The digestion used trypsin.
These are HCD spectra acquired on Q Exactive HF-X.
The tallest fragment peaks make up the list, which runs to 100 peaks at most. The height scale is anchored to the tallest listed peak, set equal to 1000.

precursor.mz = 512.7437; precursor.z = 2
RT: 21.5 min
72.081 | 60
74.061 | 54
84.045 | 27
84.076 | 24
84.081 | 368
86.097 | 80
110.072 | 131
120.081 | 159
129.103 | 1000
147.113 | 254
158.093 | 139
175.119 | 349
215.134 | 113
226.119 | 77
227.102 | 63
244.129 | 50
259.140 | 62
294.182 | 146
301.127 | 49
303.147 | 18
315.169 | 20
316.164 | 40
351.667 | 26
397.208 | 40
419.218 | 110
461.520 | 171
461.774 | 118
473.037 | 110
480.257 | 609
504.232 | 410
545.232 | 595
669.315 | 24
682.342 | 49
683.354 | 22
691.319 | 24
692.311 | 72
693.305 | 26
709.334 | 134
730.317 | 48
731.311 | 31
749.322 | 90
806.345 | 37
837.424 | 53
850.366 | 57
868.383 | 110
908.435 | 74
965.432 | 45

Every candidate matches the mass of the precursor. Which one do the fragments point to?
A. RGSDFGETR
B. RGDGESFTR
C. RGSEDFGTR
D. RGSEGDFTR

Option C.

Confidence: 99%
Matched peaks: 74.061 immonium T | 84.045 immonium E-H2O | 120.081 immonium F | 158.093 y_1-NH3 | 175.119 y_1 | 259.140 y_2-NH3 | 316.164 y_3-NH3 | 480.257 y_4 | 504.232 parent-NH3++ | 545.232 b_5 | 731.311 b_7-H2O | 749.322 b_7 | 850.366 b_8 | 868.383 y_8